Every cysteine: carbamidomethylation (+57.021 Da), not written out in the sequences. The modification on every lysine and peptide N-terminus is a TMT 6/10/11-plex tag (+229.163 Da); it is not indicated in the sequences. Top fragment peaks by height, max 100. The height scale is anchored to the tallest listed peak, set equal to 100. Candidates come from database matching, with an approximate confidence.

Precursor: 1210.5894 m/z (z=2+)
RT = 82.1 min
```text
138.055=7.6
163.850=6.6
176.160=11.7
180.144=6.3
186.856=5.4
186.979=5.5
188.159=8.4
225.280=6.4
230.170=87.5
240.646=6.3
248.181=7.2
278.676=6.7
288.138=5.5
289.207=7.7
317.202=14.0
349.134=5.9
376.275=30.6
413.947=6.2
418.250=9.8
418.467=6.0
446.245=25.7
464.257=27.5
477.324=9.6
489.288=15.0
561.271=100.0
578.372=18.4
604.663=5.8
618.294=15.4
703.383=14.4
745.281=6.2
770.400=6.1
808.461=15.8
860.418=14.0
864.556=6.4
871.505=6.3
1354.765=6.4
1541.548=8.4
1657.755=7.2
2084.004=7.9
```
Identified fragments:
| m/z | ion |
|---|---|
| 376.28 | y(1) |
| 477.32 | y(2) |
| 578.37 | y(3) |
| 808.46 | y(5) |
| 317.20 | b(1) |
| 446.25 | b(2) |
| 561.27 | b(3) |
| 618.29 | b(4) |
| 860.42 | b(6) |
| 289.21 | a(1) |
| 418.25 | a(2) |
| 230.17 | intact tag |
Interpretation: SEN[+0.9840]GLEFTSSGSAN[+0.9840]TETTK
Reliability: 98%
Elemental formula: C95[13C]8H164N22[15N]2O42; Calculated mass: 2419.1644 Da; Cleavages seen: 9 of 18; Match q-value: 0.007; Protein's organism: Homo sapiens; Observed mass: 2419.164 Da

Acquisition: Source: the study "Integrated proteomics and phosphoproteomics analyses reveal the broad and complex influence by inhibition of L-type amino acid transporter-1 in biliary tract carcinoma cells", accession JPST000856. Source organism: Homo sapiens. Conditions of this sample: strain: KKU-100; material: biliary tract cancer cells; extract: whole proteome. Enzyme: trypsin. Analysis was carried out on Q Exactive.